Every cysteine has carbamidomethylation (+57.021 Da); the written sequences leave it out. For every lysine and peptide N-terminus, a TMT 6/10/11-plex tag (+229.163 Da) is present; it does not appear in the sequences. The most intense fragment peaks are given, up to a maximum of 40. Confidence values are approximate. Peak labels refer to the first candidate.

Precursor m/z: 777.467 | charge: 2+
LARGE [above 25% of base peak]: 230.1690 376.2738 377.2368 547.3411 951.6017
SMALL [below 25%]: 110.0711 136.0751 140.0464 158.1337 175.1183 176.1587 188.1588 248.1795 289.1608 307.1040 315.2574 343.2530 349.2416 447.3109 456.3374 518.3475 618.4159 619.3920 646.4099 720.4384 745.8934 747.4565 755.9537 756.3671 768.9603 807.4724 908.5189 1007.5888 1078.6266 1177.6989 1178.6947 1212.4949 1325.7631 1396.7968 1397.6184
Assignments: 376.2738 -> y1 +K, 447.3109 -> y2 +A, 518.3475 -> y3 +A, 619.3920 -> y4 +T, 720.4384 -> y5 +T, 807.4724 -> y6 +S, 908.5189 -> y7 +T, 1007.5888 -> y8 +V, 1078.6266 -> y9 +A, 1177.6989 -> y10 +V, 377.2368 -> b1 +F, 547.3411 -> b3 +VA, 646.4099 -> b4 +V, 747.4565 -> b5 +T, 349.2416 -> a1, 618.4159 -> a4, 230.1690 -> cleaved tag
Peptide candidates:
#1 FVAVTSTTAAK - 0.99
Modified residues: only the fixed ones | Monoisotopic mass: 1552.9230 Da | Explained intensity: 60% | Bonds covered: 10 of 10 | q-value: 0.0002 | Source protein: dihydropyrimidinase (NEMVEDRAFT_v1g161336, A7RPQ7) | Neutral mass: 1552.919 Da | Order not fixed by the main ion series: none

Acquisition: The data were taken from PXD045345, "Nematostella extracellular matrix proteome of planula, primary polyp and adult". Source organism: Nematostella vectensis. The sample: material: decellularized mesoglea (extracellular matrix). Enzyme: trypsin. These spectra were measured on Q Exactive.